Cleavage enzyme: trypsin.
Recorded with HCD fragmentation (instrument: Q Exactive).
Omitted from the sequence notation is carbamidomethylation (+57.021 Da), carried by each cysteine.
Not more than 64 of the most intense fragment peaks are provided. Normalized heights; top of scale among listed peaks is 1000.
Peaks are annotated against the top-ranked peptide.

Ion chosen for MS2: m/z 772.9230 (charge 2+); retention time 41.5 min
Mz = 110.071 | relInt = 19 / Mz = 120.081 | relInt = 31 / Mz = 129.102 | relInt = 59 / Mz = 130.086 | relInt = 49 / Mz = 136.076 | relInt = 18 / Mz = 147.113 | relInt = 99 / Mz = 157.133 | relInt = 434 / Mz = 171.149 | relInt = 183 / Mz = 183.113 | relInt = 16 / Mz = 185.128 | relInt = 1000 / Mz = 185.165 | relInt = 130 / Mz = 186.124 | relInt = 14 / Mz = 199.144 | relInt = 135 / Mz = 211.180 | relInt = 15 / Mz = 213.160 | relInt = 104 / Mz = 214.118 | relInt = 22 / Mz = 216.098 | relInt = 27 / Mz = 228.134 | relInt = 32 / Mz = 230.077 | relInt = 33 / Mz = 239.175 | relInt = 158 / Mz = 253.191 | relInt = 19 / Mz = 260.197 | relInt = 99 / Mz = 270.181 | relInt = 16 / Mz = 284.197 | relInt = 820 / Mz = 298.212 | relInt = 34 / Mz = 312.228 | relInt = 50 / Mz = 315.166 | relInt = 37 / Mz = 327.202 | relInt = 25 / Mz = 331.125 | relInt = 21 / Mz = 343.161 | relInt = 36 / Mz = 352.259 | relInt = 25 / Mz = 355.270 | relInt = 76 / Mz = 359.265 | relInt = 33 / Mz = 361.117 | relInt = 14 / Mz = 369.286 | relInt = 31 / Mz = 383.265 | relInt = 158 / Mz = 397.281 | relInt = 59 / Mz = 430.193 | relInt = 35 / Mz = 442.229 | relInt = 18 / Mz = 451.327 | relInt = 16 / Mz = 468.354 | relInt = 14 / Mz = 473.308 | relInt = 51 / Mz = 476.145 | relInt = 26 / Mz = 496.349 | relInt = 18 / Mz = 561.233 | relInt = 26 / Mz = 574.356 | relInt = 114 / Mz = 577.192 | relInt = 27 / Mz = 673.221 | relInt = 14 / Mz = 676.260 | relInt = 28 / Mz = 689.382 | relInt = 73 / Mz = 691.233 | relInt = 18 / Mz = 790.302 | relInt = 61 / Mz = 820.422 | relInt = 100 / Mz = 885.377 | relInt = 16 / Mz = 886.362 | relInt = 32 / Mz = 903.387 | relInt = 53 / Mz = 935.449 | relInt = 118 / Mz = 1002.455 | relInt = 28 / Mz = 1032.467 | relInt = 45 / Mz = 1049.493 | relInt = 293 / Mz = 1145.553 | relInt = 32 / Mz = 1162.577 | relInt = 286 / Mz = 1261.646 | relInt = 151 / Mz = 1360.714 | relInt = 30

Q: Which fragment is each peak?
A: y1 at 147.113; y2 at 260.197; y3 at 359.265; y4 at 473.308; y5 at 574.356; y6 at 689.382; y7 at 820.422; y8 at 935.449; y9 at 1049.493; y10 at 1162.577; y11 at 1261.646; y12 at 1360.714; b2 at 185.128; b3 at 284.197; b4 at 383.265; b5 at 496.349; y1-H2O at 129.102; y1-NH3 at 130.086; y9-NH3 at 1032.467; y10-NH3 at 1145.553; a2 at 157.133; a4 at 355.270; a5 at 468.354; int VV-CO at 171.149; int LV-CO at 185.165; int NV-CO at 186.124; int VV at 199.144; int LV at 213.160; int NV at 214.118; int TN at 216.098; int LN at 228.134; int ND at 230.077; int LVV at 312.228; int TNV at 315.166; int VLN at 327.202; int DTN at 331.125; int LND at 343.161; int NDM at 361.117; int DTNV at 430.193; int VLND at 442.229; int NDMD at 476.145

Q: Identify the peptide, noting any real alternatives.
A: ALVVLNDMDTNVIK
Confidence: 99%

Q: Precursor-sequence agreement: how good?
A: Against the calculated m/z of 772.9213, the error is +2.2 ppm.

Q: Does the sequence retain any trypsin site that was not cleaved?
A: None were missed.